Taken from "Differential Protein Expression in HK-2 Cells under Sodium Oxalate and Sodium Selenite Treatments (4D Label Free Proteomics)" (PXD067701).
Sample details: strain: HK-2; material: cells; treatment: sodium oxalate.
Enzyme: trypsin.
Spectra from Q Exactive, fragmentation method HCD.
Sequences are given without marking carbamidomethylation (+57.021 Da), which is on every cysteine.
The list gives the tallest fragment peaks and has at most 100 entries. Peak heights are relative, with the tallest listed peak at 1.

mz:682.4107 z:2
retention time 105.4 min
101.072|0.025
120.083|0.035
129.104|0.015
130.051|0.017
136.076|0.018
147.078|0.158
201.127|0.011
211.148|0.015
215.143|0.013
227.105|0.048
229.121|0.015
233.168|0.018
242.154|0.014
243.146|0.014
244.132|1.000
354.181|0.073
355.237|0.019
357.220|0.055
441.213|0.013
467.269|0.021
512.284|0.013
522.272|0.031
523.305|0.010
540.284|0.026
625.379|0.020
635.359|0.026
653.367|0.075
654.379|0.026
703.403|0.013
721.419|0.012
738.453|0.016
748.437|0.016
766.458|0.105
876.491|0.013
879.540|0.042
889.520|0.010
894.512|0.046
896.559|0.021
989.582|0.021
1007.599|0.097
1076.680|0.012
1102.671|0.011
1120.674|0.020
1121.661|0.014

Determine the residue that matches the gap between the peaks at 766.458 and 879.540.
The spacing of 113.082 matches leucine or isoleucine (L/I), whose residue mass is 113.084.

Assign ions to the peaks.
147.078 y1 +Q, 244.132 y2 +P, 357.220 y3 +L, 211.148 b2 +LP, 467.269 b5 +AGQ, 653.367 b7 +SV, 766.458 b8 +L, 879.540 b9 +L, 1007.599 b10 +Q, 1120.674 b11 +L, 130.051 y1-NH3, 227.105 y2-NH3, 635.359 b7-H2O, 748.437 b8-H2O, 989.582 b10-H2O, 1102.671 b11-H2O, 625.379 a7, 242.154 int. LQ, 354.181 int. PAGQ, 355.237 int. LLQ, 441.213 int. PAGQS, 540.284 int. PAGQSV, 101.072 imm(Q)

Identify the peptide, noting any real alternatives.
LPAGQSVLLQLPQ
Posterior probability: 99%

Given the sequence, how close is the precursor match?
The calculated m/z comes out at 682.4008, for an error of +14.5 ppm.

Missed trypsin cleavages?
No missed sites.

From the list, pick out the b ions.
b2, b5, b7, b8, b9, b10 and b11.

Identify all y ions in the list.
y1, y2 and y3.